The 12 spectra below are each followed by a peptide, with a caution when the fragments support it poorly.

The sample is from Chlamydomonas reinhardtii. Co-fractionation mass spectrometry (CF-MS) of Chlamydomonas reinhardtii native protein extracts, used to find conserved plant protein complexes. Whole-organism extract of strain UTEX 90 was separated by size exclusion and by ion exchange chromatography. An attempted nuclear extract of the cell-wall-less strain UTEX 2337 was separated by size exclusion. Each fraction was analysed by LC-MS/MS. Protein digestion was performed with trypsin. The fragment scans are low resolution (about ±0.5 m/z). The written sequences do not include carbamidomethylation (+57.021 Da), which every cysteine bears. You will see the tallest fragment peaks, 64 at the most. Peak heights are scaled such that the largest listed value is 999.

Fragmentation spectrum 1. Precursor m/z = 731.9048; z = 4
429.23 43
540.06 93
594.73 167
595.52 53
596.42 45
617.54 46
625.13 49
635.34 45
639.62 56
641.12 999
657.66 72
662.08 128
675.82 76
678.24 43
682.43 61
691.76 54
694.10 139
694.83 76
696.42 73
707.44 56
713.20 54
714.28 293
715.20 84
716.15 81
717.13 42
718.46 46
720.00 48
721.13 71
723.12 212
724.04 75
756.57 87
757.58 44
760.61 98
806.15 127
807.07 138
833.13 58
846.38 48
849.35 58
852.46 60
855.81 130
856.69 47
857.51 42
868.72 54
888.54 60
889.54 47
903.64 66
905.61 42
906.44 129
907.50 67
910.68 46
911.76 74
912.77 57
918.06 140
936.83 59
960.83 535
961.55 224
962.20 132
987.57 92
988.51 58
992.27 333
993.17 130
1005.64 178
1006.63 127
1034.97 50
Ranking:
1. EAVAHAQAAGVPIVVAINKIDKPGADVDR [0.99]
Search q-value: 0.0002
Neutral mass: 2923.590 Da
Fragment ions: 641.12 -> y18+++, 960.83 -> y18++, 1005.64 -> b11+, 855.81 -> y16++, 906.44 -> b10+, 806.15 -> y15++, 1006.63 -> b11+ isotope, 987.57 -> b11-H2O+, 756.57 -> y14++, 907.50 -> b10+ isotope, 849.35 -> b9+

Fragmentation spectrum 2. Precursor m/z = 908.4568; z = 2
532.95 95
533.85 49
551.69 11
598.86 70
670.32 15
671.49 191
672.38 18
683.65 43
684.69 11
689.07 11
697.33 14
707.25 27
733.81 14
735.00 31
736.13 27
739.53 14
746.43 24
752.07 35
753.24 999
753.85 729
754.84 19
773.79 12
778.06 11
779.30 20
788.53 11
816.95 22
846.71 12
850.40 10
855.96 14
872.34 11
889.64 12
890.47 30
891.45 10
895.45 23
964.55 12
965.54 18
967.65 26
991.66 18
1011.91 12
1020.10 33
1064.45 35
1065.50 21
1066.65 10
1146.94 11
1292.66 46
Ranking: unassigned
Neutral mass: 1814.899 Da

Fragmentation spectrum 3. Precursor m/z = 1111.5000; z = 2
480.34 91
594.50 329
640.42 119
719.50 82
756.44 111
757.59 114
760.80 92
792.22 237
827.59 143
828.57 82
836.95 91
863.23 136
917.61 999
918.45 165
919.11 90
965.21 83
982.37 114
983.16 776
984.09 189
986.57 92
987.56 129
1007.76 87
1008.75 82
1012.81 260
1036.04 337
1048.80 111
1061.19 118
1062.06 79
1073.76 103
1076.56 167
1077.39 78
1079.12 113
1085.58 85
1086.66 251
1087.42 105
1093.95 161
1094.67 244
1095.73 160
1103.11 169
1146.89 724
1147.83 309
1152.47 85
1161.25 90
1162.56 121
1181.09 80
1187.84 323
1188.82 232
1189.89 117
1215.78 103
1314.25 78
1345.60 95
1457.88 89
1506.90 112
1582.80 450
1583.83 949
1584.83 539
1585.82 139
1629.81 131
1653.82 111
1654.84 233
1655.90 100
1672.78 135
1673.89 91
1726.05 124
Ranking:
1. EEPAAAAPAAEEVTEHWEER [0.80]
Neutral mass: 2220.985 Da
Fragment ions: 1582.80 -> y13+, 827.59 -> y14++, 863.23 -> y15++, 640.42 -> b7+, 982.37 -> y18++, 756.44 -> y5+, 1653.82 -> y14+, 986.57 -> y7+, 480.34 -> b5-H2O+, 1085.58 -> y8+, 719.50 -> b8-H2O+

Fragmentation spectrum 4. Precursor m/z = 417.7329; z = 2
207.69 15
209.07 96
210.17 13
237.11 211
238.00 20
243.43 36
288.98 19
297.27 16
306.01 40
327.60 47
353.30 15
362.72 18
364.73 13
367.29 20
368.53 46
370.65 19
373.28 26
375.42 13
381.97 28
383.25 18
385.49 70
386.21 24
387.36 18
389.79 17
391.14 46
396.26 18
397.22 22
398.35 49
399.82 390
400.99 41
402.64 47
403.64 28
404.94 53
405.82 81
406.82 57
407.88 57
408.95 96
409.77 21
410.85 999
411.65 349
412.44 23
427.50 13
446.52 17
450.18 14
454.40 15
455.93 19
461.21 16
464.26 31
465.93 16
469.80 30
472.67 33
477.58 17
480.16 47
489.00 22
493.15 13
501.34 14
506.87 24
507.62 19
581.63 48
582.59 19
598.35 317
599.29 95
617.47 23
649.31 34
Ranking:
1. HVPQPTR [0.30]
Neutral mass: 833.451 Da
Fragment ions: 598.35 -> y5+, 237.11 -> b2+, 209.07 -> a2+, 408.95 -> prec-H2O++, 599.29 -> y5+ isotope, 373.28 -> y3+

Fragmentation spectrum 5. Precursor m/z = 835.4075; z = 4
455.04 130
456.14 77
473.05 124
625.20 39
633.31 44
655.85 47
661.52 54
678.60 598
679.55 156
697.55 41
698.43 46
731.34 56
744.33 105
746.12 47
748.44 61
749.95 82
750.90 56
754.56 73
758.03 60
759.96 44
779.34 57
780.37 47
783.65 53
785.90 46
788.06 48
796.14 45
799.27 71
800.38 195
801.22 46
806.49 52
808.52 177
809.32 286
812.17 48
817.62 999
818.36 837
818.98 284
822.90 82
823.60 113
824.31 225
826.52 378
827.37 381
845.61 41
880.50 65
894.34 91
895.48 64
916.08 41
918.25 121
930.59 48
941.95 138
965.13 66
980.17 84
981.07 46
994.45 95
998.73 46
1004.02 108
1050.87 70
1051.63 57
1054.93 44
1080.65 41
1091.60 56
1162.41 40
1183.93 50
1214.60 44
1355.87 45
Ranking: unidentified
Neutral mass: 3337.601 Da

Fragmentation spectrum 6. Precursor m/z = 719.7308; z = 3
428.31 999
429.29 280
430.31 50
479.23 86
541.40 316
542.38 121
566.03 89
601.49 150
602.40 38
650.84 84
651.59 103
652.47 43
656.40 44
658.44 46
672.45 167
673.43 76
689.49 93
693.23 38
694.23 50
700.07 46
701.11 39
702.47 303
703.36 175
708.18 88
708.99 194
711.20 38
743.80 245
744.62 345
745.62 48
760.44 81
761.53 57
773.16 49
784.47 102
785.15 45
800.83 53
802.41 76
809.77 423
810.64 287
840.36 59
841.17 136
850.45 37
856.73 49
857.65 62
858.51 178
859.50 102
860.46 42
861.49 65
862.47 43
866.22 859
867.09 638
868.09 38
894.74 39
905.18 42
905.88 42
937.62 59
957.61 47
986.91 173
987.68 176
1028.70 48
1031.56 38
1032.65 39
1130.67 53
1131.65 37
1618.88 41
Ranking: unassigned
Neutral mass: 2156.171 Da

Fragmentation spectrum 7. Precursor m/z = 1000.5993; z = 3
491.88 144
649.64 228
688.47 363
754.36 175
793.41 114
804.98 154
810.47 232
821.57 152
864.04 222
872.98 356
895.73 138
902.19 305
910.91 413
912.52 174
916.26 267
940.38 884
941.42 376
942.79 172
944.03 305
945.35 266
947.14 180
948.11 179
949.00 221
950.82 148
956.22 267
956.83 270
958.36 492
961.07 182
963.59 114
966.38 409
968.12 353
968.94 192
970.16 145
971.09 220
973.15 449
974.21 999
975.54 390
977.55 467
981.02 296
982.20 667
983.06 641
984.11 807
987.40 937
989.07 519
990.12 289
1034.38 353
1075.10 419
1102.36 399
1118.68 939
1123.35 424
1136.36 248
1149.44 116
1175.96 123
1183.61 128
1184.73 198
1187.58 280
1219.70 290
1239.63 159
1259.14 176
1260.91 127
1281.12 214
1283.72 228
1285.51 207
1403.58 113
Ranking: no peptide assigned
Neutral mass: 2998.776 Da

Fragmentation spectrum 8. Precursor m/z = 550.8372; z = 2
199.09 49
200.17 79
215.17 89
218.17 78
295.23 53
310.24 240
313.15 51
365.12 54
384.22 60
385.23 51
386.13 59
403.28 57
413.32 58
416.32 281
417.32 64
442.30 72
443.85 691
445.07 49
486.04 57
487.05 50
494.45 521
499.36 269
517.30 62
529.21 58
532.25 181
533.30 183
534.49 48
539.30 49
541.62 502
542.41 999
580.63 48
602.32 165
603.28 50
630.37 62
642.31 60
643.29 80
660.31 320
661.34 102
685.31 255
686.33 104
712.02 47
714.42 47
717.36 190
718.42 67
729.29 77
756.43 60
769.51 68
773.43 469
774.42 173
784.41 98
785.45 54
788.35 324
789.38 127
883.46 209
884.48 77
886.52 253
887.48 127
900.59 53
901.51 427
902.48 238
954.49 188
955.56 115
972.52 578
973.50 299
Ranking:
1. LTIIQEQKK [0.99]
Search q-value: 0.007
Neutral mass: 1099.660 Da
Fragment ions: 443.85 -> y7++, 494.45 -> y8++, 541.62 -> prec-H2O++, 773.43 -> y6+, 660.31 -> y5+, 886.52 -> y7+, 310.24 -> b3-H2O+, 954.49 -> b8+, 532.25 -> y4+, 774.42 -> y6+ isotope, 887.48 -> y7+ isotope, 955.56 -> b8+ isotope, 661.34 -> y5+ isotope, 215.17 -> b2+, 643.29 -> y5-NH3+, 756.43 -> y6-NH3+, 642.31 -> y5-H2O+, 386.13 -> y3-NH3+, 413.32 -> a4+, 403.28 -> y3+

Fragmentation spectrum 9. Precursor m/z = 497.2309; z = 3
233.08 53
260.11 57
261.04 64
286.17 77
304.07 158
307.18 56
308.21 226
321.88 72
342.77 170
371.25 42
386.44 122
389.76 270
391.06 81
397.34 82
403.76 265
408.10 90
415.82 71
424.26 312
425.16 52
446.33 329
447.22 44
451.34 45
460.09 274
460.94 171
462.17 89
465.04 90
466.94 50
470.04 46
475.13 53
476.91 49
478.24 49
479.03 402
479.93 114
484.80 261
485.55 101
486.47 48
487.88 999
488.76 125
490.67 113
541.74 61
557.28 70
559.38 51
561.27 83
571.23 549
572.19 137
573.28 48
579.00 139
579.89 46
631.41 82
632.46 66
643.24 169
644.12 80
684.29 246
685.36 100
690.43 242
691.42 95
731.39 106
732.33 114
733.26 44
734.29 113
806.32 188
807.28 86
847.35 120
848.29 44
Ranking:
1. DQHYVYIYCTK [0.75]
Neutral mass: 1488.671 Da
Fragment ions: 571.23 -> y4+, 424.26 -> y6++, 460.09 -> b7++, 403.76 -> b6++, 684.29 -> y5+, 806.32 -> b6+, 342.77 -> y5++, 643.24 -> b5+, 572.19 -> y4+ isotope, 847.35 -> y6+, 685.36 -> y5+ isotope, 408.10 -> y3+, 807.28 -> b6+ isotope, 644.12 -> b5+ isotope, 286.17 -> y4++, 541.74 -> b8++, 848.29 -> y6+ isotope

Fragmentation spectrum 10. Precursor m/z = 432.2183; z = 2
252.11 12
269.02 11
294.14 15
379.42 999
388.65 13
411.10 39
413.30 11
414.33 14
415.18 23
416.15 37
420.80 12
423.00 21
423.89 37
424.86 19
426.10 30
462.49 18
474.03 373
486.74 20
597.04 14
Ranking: none found
Neutral mass: 862.422 Da

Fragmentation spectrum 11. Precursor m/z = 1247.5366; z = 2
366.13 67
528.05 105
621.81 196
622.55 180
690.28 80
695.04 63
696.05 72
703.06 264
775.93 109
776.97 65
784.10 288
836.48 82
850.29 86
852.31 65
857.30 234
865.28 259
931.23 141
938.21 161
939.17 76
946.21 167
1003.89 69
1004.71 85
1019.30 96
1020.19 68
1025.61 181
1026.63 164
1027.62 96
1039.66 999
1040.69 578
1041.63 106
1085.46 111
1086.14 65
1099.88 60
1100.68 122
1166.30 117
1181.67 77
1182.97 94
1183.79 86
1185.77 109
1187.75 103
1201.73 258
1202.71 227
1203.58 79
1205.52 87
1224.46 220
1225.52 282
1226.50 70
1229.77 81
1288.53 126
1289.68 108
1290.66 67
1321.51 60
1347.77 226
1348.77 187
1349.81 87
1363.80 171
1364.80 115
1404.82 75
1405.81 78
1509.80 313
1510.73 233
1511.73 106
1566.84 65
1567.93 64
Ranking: unassigned
Neutral mass: 2493.059 Da

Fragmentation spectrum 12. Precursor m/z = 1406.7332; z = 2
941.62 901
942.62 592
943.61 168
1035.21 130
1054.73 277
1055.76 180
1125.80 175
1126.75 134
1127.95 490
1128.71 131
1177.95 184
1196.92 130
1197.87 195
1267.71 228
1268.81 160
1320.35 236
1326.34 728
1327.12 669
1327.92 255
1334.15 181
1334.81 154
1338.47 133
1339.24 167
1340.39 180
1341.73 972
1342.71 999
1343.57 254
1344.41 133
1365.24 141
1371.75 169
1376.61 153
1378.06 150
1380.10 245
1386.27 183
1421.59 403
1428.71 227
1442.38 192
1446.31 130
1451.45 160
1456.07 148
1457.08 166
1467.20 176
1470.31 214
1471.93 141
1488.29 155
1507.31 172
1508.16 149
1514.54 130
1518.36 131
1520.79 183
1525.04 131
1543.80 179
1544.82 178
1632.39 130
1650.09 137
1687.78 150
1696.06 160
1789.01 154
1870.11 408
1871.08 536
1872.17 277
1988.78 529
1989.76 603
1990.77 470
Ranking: no reliable match
Neutral mass: 2811.452 Da